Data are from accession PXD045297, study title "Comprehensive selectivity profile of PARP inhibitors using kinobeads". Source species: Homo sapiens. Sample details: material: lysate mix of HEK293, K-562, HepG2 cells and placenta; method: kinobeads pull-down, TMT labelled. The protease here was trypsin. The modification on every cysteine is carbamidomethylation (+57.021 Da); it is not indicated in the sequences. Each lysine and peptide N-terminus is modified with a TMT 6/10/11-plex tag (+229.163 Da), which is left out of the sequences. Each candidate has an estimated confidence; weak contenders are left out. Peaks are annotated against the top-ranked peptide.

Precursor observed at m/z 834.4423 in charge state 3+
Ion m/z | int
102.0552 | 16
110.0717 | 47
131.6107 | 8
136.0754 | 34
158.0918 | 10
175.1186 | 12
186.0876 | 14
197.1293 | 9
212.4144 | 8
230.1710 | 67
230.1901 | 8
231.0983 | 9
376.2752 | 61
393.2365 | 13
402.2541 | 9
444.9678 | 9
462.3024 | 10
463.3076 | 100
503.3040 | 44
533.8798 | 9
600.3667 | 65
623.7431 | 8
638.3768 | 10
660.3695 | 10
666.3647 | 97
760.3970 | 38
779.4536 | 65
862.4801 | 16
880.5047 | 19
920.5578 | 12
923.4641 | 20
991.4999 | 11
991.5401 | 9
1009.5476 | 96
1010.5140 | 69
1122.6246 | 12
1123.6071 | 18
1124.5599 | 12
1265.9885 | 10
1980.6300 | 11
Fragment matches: 102.0552: E immonium, 110.0717: H immonium, 136.0754: Y immonium, 158.0918: int AN-CO, 186.0876: int AN, 230.1710: tag ion, 231.0983: int TE, 376.2752: y1, 402.2541: b2, 463.3076: y2, 503.3040: b3, 600.3667: y3, 666.3647: b4, 760.3970: y4, 779.4536: b5, 862.4801: b6-H2O, 880.5047: b6, 923.4641: y5, 991.4999: y15-NH3^2+, 991.5401: b7-H2O, 1009.5476: b7, 1122.6246: b8
ID: TATYITELANALSYCHSK
Estimated probability: 0.99
Could also be: none in contention
PTMs: only the fixed ones
Calculated mass: 2500.3038 Da
Mass error: +0.5 ppm
Matched intensity: 78%
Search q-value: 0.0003
Protein match: Aurora kinase A (AURKA, O14965)
Protein positions: 233-250
Order not shown by the fragments: T1-A2, A9-S13